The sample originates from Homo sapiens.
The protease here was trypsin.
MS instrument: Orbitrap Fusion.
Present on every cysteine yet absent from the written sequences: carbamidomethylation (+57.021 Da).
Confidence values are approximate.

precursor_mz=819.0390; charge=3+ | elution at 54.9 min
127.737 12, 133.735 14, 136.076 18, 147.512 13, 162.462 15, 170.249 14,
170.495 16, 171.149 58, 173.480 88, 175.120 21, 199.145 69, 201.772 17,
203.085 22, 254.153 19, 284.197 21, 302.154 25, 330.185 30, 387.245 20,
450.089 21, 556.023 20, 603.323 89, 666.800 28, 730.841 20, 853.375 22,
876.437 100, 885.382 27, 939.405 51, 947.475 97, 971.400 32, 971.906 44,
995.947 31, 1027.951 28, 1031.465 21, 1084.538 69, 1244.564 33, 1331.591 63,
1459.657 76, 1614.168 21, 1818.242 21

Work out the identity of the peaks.
876.437 (y8), 947.475 (y9), 603.323 (y6), 1459.657 (y14), 199.145 (b2), 1084.538 (y10), 1331.591 (y12), 171.149 (a2), 939.405 (y18-CH4SO^2+), 971.906 (y18^2+ M+1), 1244.564 (y11), 971.400 (y18^2+), 995.947 (y19-CH4SO^2+), 330.185 (b3), 1027.951 (y19^2+), 885.382 (y16^2+), 302.154 (internal VMA), 203.085 (internal MA), 175.120 (y1), 136.076 (imm(Y))

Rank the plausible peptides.
VVMALGDYM(ox)GASCHACIGGTNVR
How sure: very high, 99%

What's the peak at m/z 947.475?
The annotation at m/z 947.475 is y9, which stands for the last 9 residues (ACIGGTNVR), charge 1+.

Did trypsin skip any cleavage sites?
Zero.